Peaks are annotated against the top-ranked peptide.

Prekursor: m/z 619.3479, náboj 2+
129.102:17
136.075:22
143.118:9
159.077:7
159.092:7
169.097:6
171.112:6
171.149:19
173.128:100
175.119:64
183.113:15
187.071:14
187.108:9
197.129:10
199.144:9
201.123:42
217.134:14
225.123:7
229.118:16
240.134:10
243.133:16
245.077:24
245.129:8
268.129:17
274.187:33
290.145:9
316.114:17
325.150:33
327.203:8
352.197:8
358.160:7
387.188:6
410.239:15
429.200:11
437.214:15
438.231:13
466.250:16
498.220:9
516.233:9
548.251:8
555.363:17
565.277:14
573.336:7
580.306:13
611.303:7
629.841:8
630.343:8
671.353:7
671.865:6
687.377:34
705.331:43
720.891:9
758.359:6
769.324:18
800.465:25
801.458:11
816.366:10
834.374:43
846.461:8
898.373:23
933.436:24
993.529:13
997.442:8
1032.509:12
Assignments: 175.119 -> y1 +R, 274.187 -> y2 +V, 573.336 -> y5 +AID, 687.377 -> y6 +N, 800.465 -> y7 +I, 268.129 -> b3 +(pyro)-QGV, 325.150 -> b4 +G, 438.231 -> b5 +L, 240.134 -> a3, 410.239 -> a5, 327.203 -> internal-GVGL
Suggested sequence: (pyro)-QGVGLINAIDVR
Match probability: 0.99
Alternatives: none in contention
PTMs: cyclisation to pyroglutamate on the N-terminus
Calculated monoisotopic mass: 1236.6826 Da
Precursor mass error: -1.1 ppm
Backbone bonds with an ion: 7 of 11
Order not fixed by the main ion series: Q1-V3, A8-D10

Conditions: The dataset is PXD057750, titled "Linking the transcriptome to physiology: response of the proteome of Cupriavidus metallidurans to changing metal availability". Organism: Cupriavidus metallidurans CH34. Recorded for this sample: medium: Tris-buffered mineral salt medium with sodium gluconate. Protease: trypsin. For these measurements the instrument was Orbitrap Exploris 480 and fragmentation was done by HCD.